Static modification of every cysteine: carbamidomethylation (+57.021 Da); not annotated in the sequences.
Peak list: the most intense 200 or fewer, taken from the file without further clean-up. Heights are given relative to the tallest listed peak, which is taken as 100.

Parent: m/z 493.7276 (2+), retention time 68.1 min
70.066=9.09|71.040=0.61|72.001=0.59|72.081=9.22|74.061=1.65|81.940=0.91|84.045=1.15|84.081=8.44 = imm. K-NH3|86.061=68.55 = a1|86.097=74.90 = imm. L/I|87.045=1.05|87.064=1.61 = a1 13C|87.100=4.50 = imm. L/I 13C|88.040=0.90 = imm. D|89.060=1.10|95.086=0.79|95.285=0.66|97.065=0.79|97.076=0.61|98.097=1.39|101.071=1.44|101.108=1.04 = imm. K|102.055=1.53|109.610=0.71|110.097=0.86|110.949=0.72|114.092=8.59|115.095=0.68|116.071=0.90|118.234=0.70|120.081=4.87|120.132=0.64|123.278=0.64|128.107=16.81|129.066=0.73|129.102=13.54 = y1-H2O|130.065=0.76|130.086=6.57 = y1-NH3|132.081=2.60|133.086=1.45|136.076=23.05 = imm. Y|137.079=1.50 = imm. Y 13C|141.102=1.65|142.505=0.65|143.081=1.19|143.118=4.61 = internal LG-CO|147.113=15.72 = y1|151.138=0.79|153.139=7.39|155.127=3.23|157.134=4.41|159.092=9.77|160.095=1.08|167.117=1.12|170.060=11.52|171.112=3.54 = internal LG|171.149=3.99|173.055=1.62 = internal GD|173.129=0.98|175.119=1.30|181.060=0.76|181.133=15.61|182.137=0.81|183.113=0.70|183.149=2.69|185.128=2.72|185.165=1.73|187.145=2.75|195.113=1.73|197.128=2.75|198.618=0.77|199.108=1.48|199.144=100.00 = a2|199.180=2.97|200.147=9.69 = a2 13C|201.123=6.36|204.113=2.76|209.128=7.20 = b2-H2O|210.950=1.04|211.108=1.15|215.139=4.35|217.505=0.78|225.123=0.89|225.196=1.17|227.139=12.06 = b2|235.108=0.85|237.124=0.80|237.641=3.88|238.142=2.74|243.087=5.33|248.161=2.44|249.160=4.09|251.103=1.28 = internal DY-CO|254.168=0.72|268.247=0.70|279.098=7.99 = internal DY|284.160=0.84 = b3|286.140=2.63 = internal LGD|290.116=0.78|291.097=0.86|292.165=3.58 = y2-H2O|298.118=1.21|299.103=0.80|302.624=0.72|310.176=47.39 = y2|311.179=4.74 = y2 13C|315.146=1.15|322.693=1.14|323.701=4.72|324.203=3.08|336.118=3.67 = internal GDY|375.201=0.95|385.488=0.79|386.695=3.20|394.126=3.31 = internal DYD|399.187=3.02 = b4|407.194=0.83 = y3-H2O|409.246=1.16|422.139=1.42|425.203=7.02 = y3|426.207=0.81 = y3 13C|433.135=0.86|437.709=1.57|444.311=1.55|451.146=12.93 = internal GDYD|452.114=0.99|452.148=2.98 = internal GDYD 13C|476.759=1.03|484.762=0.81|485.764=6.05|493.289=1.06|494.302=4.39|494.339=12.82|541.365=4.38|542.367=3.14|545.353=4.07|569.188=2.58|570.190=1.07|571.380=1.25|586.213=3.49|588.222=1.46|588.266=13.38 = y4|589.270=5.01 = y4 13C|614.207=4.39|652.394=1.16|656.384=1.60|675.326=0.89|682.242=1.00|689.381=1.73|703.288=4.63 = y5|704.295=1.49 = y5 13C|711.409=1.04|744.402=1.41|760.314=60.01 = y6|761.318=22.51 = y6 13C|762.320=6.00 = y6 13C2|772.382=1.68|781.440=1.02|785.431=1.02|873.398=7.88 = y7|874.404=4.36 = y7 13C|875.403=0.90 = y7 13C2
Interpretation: [Acetyl]-ALGDYDYK
Confidence in the match: 99%
Close rivals: none
PTMs: acetylation on the N-terminus | Calculated mass: 985.4393 Da | Precursor error: +1.4 ppm | Share of listed intensity explained: 67% | Protein: Protein phosphatase 1B (PPM1B, O75688) | Position in protein: 201-208 | Taxon: Homo sapiens | Residues whose order the peaks leave open: none

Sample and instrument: The sample was prepared from Homo sapiens. Sample details: strain: A549; material: cells; treatment: TNF-alpha; extract: FLAG-TNF receptor complex pull-down, in-gel digestion; method: SILAC labelling; fraction: 5. Proteins were cut into peptides with trypsin. Dissociation method: HCD.